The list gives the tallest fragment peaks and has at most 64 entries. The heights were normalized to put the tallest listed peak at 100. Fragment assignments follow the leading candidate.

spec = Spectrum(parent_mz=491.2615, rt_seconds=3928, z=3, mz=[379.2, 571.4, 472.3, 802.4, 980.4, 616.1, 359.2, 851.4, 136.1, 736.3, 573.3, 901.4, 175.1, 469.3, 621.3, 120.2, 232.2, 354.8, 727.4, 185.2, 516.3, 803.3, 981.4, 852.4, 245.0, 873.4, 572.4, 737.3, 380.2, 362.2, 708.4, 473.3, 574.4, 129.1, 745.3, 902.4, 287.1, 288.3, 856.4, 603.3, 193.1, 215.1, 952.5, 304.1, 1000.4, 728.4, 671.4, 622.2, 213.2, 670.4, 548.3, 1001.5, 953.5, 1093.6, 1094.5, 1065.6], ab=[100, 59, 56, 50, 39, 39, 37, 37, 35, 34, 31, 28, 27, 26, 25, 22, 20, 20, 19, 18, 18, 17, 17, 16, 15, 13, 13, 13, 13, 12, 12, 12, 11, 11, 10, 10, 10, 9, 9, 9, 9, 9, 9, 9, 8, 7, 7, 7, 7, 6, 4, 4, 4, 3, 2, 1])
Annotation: 175.1 = y1, 232.2 = y2, 379.2 = y3, 621.3 = y5, 736.3 = y6, 304.1 = b2, 516.3 = b4, 573.3 = b5, 851.4 = b7, 980.4 = b8, 1093.6 = b9, 215.1 = y2-NH3, 362.2 = y3-NH3, 603.3 = y5-H2O, 287.1 = b2-NH3 or b5²⁺, 136.1 = imm Y, 380.2 = y3 13C, 574.4 = b5 13C, 622.2 = y5 13C, 737.3 = y6 13C, 852.4 = b7 13C, 981.4 = b8 13C, 1094.5 = b9 13C
Best candidate: FRIVGYDEIFGR
ID confidence: 99%
Bond coverage: 9 of 11

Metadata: Protein cleavage by trypsin. The peptide ions were fragmented by HCD; the mass spectrometer was Orbitrap Fusion. Fragment tolerance: 0.5 m/z.